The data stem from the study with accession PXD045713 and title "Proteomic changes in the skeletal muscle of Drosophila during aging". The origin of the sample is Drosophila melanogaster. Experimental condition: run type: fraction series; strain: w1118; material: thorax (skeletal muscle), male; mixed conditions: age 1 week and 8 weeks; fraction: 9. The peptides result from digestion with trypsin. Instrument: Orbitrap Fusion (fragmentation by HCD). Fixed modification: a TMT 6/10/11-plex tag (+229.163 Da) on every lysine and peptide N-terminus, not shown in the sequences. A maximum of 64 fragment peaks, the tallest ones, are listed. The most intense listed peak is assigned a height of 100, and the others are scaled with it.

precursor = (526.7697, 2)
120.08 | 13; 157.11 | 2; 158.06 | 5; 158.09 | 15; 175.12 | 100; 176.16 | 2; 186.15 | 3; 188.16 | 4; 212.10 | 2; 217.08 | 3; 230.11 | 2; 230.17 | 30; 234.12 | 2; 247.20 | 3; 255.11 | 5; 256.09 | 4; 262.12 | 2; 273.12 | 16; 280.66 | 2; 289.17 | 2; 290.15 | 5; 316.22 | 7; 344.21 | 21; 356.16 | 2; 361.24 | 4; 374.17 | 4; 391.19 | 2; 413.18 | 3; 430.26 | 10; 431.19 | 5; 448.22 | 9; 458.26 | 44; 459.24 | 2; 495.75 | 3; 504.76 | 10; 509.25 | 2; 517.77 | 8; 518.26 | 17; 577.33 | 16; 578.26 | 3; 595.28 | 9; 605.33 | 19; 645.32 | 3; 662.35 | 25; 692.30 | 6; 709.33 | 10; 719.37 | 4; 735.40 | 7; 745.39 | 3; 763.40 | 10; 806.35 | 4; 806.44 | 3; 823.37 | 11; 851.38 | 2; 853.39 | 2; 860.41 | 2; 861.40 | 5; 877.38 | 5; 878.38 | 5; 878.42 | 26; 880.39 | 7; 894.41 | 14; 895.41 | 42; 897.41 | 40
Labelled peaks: 175.12 -> y1, 290.15 -> y2, 391.19 -> y3, 448.22 -> y4, 595.28 -> y5, 709.33 -> y6, 344.21 -> b1, 458.26 -> b2, 605.33 -> b3, 662.35 -> b4, 763.40 -> b5, 878.42 -> b6, 157.11 -> y1-18, 158.09 -> y1-17, 273.12 -> y2-17, 374.17 -> y3-17, 431.19 -> y4-17, 578.26 -> y5-17, 692.30 -> y6-17, 645.32 -> b4-17, 745.39 -> b5-18, 860.41 -> b6-18, 861.40 -> b6-17, 316.22 -> a1, 430.26 -> a2, 577.33 -> a3, 735.40 -> a5, 517.77 -> precursor-18(2+), 518.26 -> precursor-17(2+), 217.08 -> internal TD, 234.12 -> internal NF-28, 262.12 -> internal NF, 120.08 -> imm. F, 230.17 -> cleaved tag
Possible identities:
  NNFGTDR | very strong
Formula: C41[13C]4H70N13[15N]O15 | Precursor error: -0.1 ppm | Explained intensity: 70% | Backbone bonds with an ion: 6 of 6 | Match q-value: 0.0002 | Protein's organism: Drosophila melanogaster | Observed mass: 1051.525 Da | Residues whose order the peaks leave open: none